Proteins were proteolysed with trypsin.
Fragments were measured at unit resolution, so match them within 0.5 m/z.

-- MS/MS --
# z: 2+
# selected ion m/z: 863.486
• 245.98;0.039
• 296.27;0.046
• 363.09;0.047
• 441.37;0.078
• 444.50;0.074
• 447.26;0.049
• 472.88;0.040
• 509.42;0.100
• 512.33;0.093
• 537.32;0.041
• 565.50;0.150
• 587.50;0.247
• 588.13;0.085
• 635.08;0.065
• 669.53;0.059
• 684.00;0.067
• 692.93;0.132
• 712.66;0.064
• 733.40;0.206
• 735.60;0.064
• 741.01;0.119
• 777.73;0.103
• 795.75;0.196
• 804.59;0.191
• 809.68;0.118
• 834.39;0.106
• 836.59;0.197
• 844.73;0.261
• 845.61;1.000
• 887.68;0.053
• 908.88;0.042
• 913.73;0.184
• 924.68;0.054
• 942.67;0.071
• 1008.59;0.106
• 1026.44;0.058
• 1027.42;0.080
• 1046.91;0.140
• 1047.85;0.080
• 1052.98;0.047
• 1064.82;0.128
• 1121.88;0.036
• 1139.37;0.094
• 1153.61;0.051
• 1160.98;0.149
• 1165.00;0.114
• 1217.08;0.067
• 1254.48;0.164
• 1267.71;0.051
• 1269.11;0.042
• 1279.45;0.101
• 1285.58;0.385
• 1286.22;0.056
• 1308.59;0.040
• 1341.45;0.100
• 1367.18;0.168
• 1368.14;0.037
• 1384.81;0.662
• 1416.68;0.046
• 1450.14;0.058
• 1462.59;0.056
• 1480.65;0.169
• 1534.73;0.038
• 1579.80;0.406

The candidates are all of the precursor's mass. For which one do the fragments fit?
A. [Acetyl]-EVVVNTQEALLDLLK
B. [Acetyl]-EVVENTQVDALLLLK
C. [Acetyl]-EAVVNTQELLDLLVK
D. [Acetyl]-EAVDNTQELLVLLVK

(C)
Count of matched b and y ions: 3 for A, 2 for B, 15 for C and 9 for D.

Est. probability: 85%
Interpreted peaks: 245.98 y2 +VK, 587.50 y5 +DLL, 942.67 y8 +ELL, 1285.58 y11 +NTQ, 1384.81 y12 +V, 692.93 y12++, 441.37 b4, 1026.44 b9, 1139.37 b10 +L, 1254.48 b11 +D, 1480.65 b13 +LL, 1579.80 b14 +V, 924.68 y8-H2O, 1153.61 y10-H2O, 1267.71 y11-H2O, 684.00 y12-H2O++, 733.40 y13-H2O++, 537.32 b5-H2O, 1008.59 b9-H2O, 1462.59 b13-H2O